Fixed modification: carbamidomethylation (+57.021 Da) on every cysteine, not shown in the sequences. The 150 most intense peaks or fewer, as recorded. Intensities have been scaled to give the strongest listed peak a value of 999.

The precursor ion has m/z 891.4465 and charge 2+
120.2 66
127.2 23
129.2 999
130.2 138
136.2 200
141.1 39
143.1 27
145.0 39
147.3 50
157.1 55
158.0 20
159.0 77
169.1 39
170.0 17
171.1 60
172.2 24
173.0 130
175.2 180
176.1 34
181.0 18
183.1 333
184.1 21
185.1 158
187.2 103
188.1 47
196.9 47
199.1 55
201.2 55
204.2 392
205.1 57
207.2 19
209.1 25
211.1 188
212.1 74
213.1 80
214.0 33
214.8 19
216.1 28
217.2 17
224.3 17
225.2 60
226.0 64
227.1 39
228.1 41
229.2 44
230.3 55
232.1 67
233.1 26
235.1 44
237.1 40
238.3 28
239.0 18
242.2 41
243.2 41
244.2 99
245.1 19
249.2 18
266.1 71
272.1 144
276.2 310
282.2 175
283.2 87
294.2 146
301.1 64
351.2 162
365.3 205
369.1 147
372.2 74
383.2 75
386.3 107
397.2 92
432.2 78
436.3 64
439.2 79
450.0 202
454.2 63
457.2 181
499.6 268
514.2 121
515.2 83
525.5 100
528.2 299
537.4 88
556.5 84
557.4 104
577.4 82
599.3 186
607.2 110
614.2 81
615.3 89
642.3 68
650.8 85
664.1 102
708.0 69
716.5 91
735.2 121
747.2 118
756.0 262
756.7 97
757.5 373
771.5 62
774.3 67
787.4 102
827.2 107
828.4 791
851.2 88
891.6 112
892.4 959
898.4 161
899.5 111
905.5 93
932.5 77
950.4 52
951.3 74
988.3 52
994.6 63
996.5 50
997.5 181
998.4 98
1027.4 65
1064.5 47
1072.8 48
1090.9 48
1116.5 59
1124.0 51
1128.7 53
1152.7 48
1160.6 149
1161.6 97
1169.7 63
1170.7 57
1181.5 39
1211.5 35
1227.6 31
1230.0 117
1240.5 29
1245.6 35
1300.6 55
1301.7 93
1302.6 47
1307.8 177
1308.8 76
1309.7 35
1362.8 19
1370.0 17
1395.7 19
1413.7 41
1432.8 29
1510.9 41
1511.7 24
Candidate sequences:
#1 DGVPLATSHQYVYFKG [99%]
Modified residues: none | Error: +0.0 ppm | Matched intensity: 17% | Bond coverage: 9 of 15 | Protein: Acyl-CoA thioesterase (MSMEG_0580, A0QQ02) | Position in protein: 249-264 | Organism: Mycolicibacterium smegmatis | Neutral mass: 1780.878 Da | Stretches of unproven order: D1-G2, T7-Y11, K15-G16
Identified fragments:
- 204.2: y2
- 756.0: y13^2+
- 136.2: imm Y
- 351.2: y3 or b4-H2O
- 369.1: b4
- 272.1: b3
- 173.0: b2
- 514.2: y4
- 187.2: y2-NH3
- 525.5: a6
- 244.2: a3
- 716.5: b13^2+
- 615.3: y10^2+
- 650.8: y11^2+
- 120.2: imm F
- 1169.7: b11
- 454.2: a5
- 1170.7: b11 isotope
- 1300.6: y11
- 1152.7: b11-NH3
- 1510.9: y13
- 145.0: a2
- 1511.7: y13 isotope
- 1395.7: y12-H2O

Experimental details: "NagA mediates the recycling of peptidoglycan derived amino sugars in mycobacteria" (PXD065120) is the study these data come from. The sample was prepared from Mycolicibacterium smegmatis. Sample details: material: whole cells; medium: Middlebrook 7H9; time: mid-exponential phase (OD600 0.8); genotype: nagA deletion mutant. For digestion, trypsin was used. These spectra were measured on Orbitrap Fusion. Low-resolution MS/MS; allow 0.5 m/z on fragment masses.